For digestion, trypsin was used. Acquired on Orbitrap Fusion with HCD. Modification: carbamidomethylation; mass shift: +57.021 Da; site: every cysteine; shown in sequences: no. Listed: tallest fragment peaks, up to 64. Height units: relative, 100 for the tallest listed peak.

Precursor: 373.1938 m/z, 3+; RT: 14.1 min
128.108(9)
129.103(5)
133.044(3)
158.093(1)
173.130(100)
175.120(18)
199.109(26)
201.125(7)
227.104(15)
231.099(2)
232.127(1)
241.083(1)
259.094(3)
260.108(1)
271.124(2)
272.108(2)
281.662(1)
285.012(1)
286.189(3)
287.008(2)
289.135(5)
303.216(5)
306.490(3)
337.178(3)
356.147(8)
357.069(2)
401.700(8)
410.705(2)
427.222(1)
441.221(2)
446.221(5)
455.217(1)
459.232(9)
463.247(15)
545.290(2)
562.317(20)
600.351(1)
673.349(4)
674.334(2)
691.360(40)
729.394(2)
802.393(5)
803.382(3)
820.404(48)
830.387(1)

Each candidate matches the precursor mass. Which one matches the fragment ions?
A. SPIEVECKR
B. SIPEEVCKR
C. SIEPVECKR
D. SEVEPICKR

Choose B, SIPEEVCKR.

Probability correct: 0.99
Peaks accounted for: imm(C(cam)) at 133.044, y1-NH3 at 158.093, a2 at 173.130, y1 at 175.120, internal PE-CO at 199.109, b2 at 201.125, internal PE at 227.104, internal EE-CO at 231.099, y3++ at 232.127, internal EE-H2O at 241.083, internal EE at 259.094, internal VC at 260.108, y4++ at 281.662, y2-NH3 at 286.189, internal CK at 289.135, y2 at 303.216, y7+++ at 306.490, y5-H2O++ at 337.178, internal PEE at 356.147, y6-H2O++ at 401.700, y6++ at 410.705, b4 at 427.222, y3-NH3 at 446.221, internal PEEV at 455.217, y7++ at 459.232, y3 at 463.247, y4-NH3 at 545.290, y4 at 562.317, y5-H2O at 673.349, y5-NH3 at 674.334, y5 at 691.360, y6-H2O at 802.393, y6-NH3 at 803.382, y6 at 820.404